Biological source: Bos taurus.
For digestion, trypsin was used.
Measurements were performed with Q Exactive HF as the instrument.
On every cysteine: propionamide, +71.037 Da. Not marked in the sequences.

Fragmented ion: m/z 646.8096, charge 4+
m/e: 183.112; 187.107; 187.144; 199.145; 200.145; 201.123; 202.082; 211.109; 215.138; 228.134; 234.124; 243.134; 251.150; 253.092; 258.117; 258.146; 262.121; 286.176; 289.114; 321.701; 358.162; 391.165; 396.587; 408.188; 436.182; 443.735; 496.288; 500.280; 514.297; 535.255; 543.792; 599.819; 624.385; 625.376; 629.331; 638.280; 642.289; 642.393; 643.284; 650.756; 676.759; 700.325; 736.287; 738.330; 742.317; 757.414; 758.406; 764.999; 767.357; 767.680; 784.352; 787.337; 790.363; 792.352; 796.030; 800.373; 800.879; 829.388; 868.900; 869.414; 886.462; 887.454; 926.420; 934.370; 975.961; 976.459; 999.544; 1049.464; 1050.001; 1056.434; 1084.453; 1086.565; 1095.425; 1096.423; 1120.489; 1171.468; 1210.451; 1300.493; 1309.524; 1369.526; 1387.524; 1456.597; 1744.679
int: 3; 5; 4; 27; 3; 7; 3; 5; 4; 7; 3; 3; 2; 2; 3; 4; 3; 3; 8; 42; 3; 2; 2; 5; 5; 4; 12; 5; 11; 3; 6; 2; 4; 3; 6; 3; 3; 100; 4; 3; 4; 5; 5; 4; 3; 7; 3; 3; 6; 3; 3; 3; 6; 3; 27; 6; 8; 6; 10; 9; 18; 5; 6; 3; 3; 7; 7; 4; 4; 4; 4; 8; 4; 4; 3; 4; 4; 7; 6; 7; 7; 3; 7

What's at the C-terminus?
K, lysine.

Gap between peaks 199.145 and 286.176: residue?
A difference of 87.031 is observed; it matches serine (S), residue mass 87.032.

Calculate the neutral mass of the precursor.
Multiplying (m/z − 1.00728) by 4 gives a neutral mass of 2583.209 Da.

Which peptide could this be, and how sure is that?
1. VVSSNFVDHGPDDESLEDPRLEK [0.99]

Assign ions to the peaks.
642.393 (y5); 321.701 (y5(2+)); 796.030 (y21(3+)); 199.145 (b2); 886.462 (y7); 496.288 (PRLE internal); 868.900 (y15(2+)); 800.879 (y14(2+) iso1); 1086.565 (y9); 289.114 (SSN internal); 976.459 (y17(2+) iso1); 999.544 (y8); 757.414 (y6); 201.123 (SL internal); 926.420 (y16(2+)); 543.792 (y9(2+)); 800.373 (y14(2+)); 436.182 (SSNF internal); 187.107 (VS internal); 500.280 (y8(2+)); 258.146 (y2-H2O); 443.735 (y7(2+)); 624.385 (y5-H2O); 215.138 (LE-CO internal); 975.961 (y17(2+)); 183.112 (SL-H2O internal); 286.176 (b3); 358.162 (LED internal); 202.082 (SN internal); 243.134 (LE internal); 253.092 (DH internal)

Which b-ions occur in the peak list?
b2 and b3.